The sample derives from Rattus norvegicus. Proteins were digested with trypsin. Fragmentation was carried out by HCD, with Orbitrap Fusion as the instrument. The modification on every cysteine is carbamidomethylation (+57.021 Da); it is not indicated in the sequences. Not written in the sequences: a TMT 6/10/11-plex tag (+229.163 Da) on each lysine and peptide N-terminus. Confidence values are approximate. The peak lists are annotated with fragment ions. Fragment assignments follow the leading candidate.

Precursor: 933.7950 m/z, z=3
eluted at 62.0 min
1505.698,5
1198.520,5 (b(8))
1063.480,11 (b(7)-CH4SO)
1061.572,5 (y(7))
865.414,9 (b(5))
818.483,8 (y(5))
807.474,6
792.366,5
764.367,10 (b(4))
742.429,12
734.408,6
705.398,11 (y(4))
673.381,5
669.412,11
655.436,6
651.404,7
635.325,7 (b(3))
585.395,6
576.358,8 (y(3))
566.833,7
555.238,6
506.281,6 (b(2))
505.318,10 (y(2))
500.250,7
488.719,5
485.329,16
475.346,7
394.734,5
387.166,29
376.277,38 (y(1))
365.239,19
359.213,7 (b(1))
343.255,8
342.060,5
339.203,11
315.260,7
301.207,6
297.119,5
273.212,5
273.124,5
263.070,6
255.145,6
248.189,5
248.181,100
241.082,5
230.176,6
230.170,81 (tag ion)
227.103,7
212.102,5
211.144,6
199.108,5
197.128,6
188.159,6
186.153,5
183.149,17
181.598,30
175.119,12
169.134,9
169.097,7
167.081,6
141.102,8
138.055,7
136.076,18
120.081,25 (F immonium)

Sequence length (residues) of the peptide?
Number of residues: 20.

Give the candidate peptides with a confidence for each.
EFEETM(ox)DALQADIDQLEAEK (almost certain)

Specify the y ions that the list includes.
y1, y2, y3, y4, y5 and y7.

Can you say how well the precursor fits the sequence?
Expected m/z 933.7931; deviation +2.1 ppm.